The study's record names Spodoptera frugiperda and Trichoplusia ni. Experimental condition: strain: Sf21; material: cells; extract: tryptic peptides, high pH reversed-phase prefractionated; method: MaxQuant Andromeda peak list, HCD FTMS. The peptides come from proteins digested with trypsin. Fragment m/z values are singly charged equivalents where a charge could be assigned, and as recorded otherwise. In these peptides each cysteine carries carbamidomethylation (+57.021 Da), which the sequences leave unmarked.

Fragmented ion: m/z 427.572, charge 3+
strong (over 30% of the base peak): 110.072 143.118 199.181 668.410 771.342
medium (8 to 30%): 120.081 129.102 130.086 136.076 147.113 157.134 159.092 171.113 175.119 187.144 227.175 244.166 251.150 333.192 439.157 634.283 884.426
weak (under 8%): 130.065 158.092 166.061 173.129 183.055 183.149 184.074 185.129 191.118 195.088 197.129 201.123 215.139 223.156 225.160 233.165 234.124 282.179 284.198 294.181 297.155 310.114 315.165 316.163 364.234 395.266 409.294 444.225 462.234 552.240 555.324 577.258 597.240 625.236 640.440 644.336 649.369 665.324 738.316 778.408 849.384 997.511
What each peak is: y1 = 147.113, y2 = 333.192, y3 = 462.234, y4 = 577.258, y5 = 634.283, y6 = 771.342, y7 = 884.426, y8 = 997.511, b2 = 171.113, b3 = 284.198, y1-H2O = 129.102, y1-NH3 = 130.086, y2-NH3 = 316.163, y3-H2O = 444.225, a2 = 143.118, int(HG) = 195.088, int(LL-CO) = 199.181, int(LH-CO) = 223.156, int(LL) = 227.175, int(LH) = 251.150, int(HGD) = 310.114, int(LLH) = 364.234, int(HGDE) = 439.157, immonium H = 110.072, immonium W = 159.092
Shortlist: {"GLLLLHGDEWK": 0.99}
Modified residues: none; Theoretical neutral mass: 1279.6925 Da; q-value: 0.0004; Measured neutral mass: 1279.694 Da